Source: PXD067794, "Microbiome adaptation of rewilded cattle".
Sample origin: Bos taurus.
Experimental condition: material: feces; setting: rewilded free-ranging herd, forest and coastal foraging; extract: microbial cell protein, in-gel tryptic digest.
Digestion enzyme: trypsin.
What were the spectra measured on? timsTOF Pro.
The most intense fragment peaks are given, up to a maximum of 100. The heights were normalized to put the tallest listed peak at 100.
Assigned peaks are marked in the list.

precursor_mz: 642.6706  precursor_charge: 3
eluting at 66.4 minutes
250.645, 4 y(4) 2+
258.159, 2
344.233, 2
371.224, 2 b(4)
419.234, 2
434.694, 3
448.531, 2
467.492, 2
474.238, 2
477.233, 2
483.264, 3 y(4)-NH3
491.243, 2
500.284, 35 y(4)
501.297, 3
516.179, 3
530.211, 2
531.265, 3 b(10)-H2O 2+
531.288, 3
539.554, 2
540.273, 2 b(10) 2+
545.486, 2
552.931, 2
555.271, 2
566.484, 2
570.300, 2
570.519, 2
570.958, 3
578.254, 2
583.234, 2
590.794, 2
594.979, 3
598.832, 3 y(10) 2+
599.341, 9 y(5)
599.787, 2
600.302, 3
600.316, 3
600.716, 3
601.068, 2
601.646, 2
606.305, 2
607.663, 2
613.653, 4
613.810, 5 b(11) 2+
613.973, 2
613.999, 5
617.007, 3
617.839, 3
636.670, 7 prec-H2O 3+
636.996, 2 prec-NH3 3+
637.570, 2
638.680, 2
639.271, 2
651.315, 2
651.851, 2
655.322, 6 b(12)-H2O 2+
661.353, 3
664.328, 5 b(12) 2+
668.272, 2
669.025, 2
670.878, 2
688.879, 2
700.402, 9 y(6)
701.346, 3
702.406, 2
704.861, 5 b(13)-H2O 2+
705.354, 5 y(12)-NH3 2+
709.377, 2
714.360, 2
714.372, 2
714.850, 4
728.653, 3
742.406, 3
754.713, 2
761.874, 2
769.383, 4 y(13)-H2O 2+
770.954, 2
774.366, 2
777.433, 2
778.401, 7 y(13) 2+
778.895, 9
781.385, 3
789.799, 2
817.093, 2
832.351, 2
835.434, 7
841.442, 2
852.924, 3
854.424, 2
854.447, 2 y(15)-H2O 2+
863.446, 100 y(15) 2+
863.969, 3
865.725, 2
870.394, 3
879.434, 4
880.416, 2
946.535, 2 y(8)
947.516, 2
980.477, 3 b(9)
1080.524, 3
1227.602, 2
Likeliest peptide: SLGLT[+27.9949]DDHIVFTVPIDR
Conf.: moderate, 80%